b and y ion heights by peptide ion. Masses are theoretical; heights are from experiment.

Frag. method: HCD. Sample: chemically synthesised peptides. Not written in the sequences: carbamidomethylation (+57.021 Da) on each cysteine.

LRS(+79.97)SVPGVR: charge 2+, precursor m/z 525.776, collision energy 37
* 175.119 [79] y1
* 270.192 [27] b2
* 274.187 [5] y2
* 331.209 [6] y3
* 428.262 [100] y4
* 469.234 [3] y8^2
* 524.223 [5] b4
* 527.330 [56] y5
* 614.362 [6] y6
* 777.365 [12] b7
* 781.360 [3] y7
* 876.434 [4] b8

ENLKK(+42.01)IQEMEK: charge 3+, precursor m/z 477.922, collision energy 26
* 147.113 [26] y1
* 244.093 [11] b2
* 276.155 [22] y2
* 332.652 [5] y5^2
* 389.194 [5] y6^2
* 407.196 [41] y3
* 474.247 [5] y7^2
* 536.238 [87] y4
* 538.294 [80] y8^2
* 594.836 [64] y9^2
* 651.858 [27] y10^2
* 655.377 [4] b5
* 664.297 [100] y5
* 768.461 [3] b6
* 777.381 [22] y6
* 947.487 [19] y7

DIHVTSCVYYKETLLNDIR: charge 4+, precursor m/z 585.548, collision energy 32
* 175.119 [20] y1
* 229.118 [3] b2
* 259.140 [2] y4^2
* 288.203 [100] y2
* 315.682 [5] y5^2
* 366.177 [31] b3
* 403.230 [16] y3
* 465.246 [26] b4
* 517.273 [88] y4
* 551.317 [10] y9^2
* 566.293 [17] b5
* 630.357 [44] y5
* 632.848 [6] y10^2
* 653.325 [8] b6
* 714.380 [18] y11^2
* 743.441 [8] y6
* 748.348 [9] b12^2
* 763.914 [5] y12^2
* 798.872 [13] b13^2
* 813.356 [15] b7
* 844.489 [11] y7
* 855.414 [2] b14^2
* 912.424 [16] b8
* 973.531 [13] y8
* 1075.488 [12] b9
* 1101.626 [6] y9
* 1238.551 [9] b10

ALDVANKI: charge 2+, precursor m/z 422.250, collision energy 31
* 132.102 [14] y1
* 185.128 [87] b2
* 260.197 [66] y2
* 300.155 [58] b3
* 374.240 [44] y3
* 399.224 [6] b4
* 445.277 [58] y4
* 544.345 [40] y5
* 659.372 [100] y6
* 772.456 [7] y7

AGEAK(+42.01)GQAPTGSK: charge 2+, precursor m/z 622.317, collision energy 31
* 129.066 [8] b2
* 147.113 [3] y1
* 234.145 [3] y2
* 258.108 [24] b3
* 291.166 [7] y3
* 329.146 [13] b4
* 392.214 [3] y4
* 458.248 [11] y9^2
* 489.267 [46] y5
* 493.767 [8] y10^2
* 499.251 [10] b5
* 556.273 [2] b6
* 558.288 [1] y11^2
* 560.304 [25] y6
* 684.331 [3] b7
* 688.362 [7] y7
* 745.384 [100] y8
* 755.368 [3] b8
* 915.489 [33] y9
* 986.527 [15] y10
* 1115.569 [1] y11

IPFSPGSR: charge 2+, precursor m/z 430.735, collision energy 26
* 208.616 [2] y4^2
* 211.144 [5] b2
* 358.213 [1] b3
* 374.193 [100] y7^2
* 416.225 [9] y4
* 445.245 [2] b4
* 503.257 [16] y5
* 650.326 [22] y6
* 747.378 [14] y7

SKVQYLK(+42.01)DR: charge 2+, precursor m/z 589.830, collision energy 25
* 175.119 [12] y1
* 216.134 [57] b2
* 290.146 [7] y2
* 315.203 [31] b3
* 443.261 [9] b4
* 460.251 [15] y3
* 482.267 [5] y7^2
* 546.314 [13] y8^2
* 573.336 [27] y4
* 606.325 [8] b5
* 719.409 [8] b6
* 736.399 [49] y5
* 864.457 [83] y6
* 889.514 [4] b7
* 963.526 [100] y7
* 1004.541 [10] b8

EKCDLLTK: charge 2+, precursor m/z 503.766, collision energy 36
* 147.113 [92] y1
* 248.160 [100] y2
* 258.145 [7] b2
* 295.181 [1] y5^2
* 361.245 [35] y3
* 418.175 [7] b3
* 439.244 [13] y7^2
* 474.329 [29] y4
* 533.202 [7] b4
* 589.356 [27] y5
* 646.286 [7] b5
* 749.386 [83] y6
* 759.371 [4] b6
* 877.481 [1] y7

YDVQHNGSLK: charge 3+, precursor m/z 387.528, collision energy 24
* 147.113 [13] y1
* 260.197 [4] y2
* 279.098 [17] b2
* 328.180 [11] y6^2
* 347.229 [1] y3
* 392.209 [11] y7^2
* 404.250 [6] y4
* 441.743 [36] y8^2
* 499.257 [100] y9^2
* 518.293 [17] y5
* 655.352 [34] y6
* 783.411 [11] y7
* 901.380 [1] b8

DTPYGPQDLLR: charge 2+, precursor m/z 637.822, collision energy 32
* 175.119 [5] y1
* 217.082 [7] b2
* 288.203 [2] y2
* 314.135 [1] b3
* 371.216 [6] y6^2
* 399.727 [4] y7^2
* 401.287 [8] y3
* 481.259 [7] y8^2
* 516.314 [4] y4
* 529.785 [79] y9^2
* 534.219 [1] b5
* 580.309 [2] y10^2
* 644.373 [2] y5
* 741.425 [34] y6
* 798.447 [100] y7
* 961.510 [38] y8
* 1058.563 [32] y9

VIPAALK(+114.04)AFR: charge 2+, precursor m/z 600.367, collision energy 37
* 175.119 [13] y1
* 213.160 [9] b2
* 322.187 [7] y2
* 374.727 [2] y5^2
* 393.224 [17] y3
* 410.245 [3] y6^2
* 445.764 [2] y7^2
* 452.287 [1] b5
* 494.290 [57] y8^2
* 550.832 [2] y9^2
* 635.362 [32] y4
* 748.446 [29] y5
* 819.484 [77] y6
* 890.521 [67] y7
* 987.573 [100] y8

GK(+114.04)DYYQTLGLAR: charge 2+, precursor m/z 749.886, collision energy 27
* 175.119 [11] y1
* 246.156 [15] y2
* 300.167 [25] b2
* 359.240 [5] y3
* 415.194 [23] b3
* 416.262 [31] y4
* 529.346 [18] y5
* 578.257 [13] b4
* 630.393 [36] y6
* 721.375 [16] y11^2
* 741.320 [16] b5
* 758.452 [48] y7
* 869.379 [11] b6
* 921.515 [53] y8
* 970.427 [5] b7
* 1083.510 [10] b8
* 1084.579 [42] y9
* 1140.532 [2] b9
* 1199.605 [100] y10
* 1253.616 [4] b10
* 1324.653 [3] b11

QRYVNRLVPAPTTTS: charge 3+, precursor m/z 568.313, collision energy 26
* 106.050 [15] y1
* 207.098 [32] y2
* 308.145 [4] y3
* 506.246 [7] y5
* 515.301 [23] b8^2
* 563.828 [1] b9^2
* 599.346 [100] b10^2
* 661.342 [11] b5
* 674.336 [4] y7
* 698.396 [61] b12^2
* 748.920 [99] b13^2
* 799.444 [32] b14^2

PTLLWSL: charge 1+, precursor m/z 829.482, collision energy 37
* 199.108 [70] b2
* 219.134 [3] y2
* 312.192 [100] b3
* 405.213 [3] y3
* 425.276 [18] b4
* 611.355 [1] b5
* 698.387 [3] b6